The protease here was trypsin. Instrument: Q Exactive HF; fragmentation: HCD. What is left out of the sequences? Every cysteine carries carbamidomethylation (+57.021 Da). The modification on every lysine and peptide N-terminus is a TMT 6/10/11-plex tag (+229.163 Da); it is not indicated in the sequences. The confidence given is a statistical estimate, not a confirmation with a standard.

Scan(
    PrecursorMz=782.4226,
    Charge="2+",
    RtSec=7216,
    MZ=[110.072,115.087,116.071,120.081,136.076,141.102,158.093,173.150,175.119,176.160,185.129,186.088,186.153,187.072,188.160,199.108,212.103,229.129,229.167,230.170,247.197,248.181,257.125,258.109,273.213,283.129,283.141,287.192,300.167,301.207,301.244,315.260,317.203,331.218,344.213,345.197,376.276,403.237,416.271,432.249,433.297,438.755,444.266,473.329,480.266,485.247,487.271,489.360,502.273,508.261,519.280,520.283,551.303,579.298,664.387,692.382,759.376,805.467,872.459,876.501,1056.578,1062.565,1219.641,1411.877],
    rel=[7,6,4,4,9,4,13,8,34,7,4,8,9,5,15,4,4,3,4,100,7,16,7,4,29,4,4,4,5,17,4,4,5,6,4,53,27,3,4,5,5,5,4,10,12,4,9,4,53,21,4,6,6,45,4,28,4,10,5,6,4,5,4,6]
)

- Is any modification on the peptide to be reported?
  No, nothing to report.

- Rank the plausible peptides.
    DYAIIAADANAAR [99%]

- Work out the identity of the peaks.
  imm(Y) = 136.08, y(1)-NH3 = 158.09, y(1) = 175.12, AI internal = 185.13, AN internal = 186.09, AD internal = 187.07, y(2)-NH3 = 229.13, intact tag = 230.17, ANA internal = 257.13, AAD internal = 258.11, y(3)-NH3 = 300.17, a(1) = 317.20, b(1) = 345.20, a(2) = 480.27, y(5)-NH3 = 485.25, y(5) = 502.27, b(2) = 508.26, y(11)-NH3++ = 520.28, a(3) = 551.30, b(3) = 579.30, a(4) = 664.39, b(4) = 692.38, y(8) = 759.38, b(5) = 805.47, y(9) = 872.46, b(6) = 876.50, y(11) = 1056.58, b(8) = 1062.57, y(12) = 1219.64

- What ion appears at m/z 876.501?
  The peak at m/z 876.501 is assigned to b(6), which represents the first 6 residues (DYAIIA), charge 1+.

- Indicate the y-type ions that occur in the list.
  y1, y5, y8, y9, y11 and y12.